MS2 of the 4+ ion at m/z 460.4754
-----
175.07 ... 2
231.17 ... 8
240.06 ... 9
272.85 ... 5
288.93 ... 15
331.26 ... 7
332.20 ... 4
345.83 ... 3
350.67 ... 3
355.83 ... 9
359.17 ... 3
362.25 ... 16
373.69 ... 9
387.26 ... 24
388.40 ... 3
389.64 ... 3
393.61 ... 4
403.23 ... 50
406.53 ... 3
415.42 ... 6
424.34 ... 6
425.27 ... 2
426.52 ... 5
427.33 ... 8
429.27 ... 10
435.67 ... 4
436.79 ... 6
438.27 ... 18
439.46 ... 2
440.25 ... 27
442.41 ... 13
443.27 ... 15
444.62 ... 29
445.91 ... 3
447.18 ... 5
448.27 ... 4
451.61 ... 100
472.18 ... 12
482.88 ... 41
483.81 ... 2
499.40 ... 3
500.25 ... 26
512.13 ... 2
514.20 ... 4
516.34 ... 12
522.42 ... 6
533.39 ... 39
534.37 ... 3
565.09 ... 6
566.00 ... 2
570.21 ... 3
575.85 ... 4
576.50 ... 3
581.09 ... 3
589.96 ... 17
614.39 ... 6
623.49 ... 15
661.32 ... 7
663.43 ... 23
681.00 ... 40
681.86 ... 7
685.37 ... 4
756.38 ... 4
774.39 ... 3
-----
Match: IREDM[+15.9949]LTGESDDVSKK, 99%
Modified residues: oxidation on M5
Chemical formula: C74H127N21O31S
Explained intensity: 36%
Precursor neutral mass: 1837.872 Da
Stretches of unproven order: I1-D4, G8-D11, S14-K16
Interpreted peaks: y9 2+ = 482.88; b12-H2O 2+ = 681.00; y10 2+ = 533.39; y12 2+ = 663.43; b7 2+ = 438.27; y11 2+ = 589.96; y3 = 362.25; b11-H2O 2+ = 623.49; y4-H2O = 443.27; y5 2+ = 288.93; y4 2+ = 231.17; b5 = 661.32; b6-H2O = 756.38; b4 = 514.20; b6 = 774.39

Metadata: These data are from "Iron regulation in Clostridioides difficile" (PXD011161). Taxon: Clostridioides difficile 050-P50-2011. Conditions of this sample: material: cells (cytoplasmic proteome); genotype: wild type; treatment: low iron; dose: 0.2 µM iron; time: exponential growth phase; medium: Clostridium difficile minimal medium (CDMM). The protease used was trypsin. Mass spectrometer: LTQ Orbitrap Elite. Fragmentation method: CID. Expect fragment mass errors of up to 0.5 m/z.